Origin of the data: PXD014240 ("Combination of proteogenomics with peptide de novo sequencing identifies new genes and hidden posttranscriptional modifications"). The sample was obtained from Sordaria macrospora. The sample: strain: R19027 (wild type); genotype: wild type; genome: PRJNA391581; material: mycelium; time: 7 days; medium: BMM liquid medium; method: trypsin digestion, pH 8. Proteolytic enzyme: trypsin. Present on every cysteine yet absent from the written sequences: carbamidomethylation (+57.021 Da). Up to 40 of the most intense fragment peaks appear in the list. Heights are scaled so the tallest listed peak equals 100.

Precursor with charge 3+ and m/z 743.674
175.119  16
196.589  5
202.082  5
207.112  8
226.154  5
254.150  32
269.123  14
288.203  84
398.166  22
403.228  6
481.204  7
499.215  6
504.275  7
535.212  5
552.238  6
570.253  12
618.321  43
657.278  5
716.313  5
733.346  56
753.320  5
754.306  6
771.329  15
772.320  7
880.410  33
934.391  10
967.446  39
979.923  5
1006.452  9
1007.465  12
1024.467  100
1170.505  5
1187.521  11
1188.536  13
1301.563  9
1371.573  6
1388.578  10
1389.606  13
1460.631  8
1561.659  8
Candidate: GTIPGNETASNYGSFDNTDIR 0.99
Chemical formula: C93H141N27O37; Calculated mass: 2227.9982 Da; Explained intensity: 77%; Backbone bonds with an ion: 11 of 20; Protein match: Uncharacterized protein (SMACR_04373, A0A8S8ZHL8); Location: 214-234; Neutral mass: 2228.000 Da; Order taken from the database: G1-S10
Annotated peaks:
175.119  16 [y(1)]
196.589  5 [?]
202.082  5 [internal-SN]
207.112  8 [?]
226.154  5 [?]
254.150  32 [b(3)-18]
269.123  14 [internal-PGN]
288.203  84 [y(2)]
398.166  22 [internal-PGNE]
403.228  6 [y(3)]
481.204  7 [?]
499.215  6 [internal-PGNET]
504.275  7 [y(4)]
535.212  5 [?]
552.238  6 [?]
570.253  12 [internal-PGNETA]
618.321  43 [y(5)]
657.278  5 [?]
716.313  5 [y(6)-17]
733.346  56 [y(6)]
753.320  5 [?]
754.306  6 [?]
771.329  15 [?]
772.320  7 [?]
880.410  33 [y(7)]
934.391  10 [?]
967.446  39 [y(8)]
979.923  5 [?]
1006.452  9 [y(9)-18]
1007.465  12 [?]
1024.467  100 [y(9)]
1170.505  5 [y(10)-17]
1187.521  11 [y(10)]
1188.536  13 [?]
1301.563  9 [y(11)]
1371.573  6 [y(12)-17]
1388.578  10 [?]
1389.606  13 [?]
1460.631  8 [?]
1561.659  8 [?]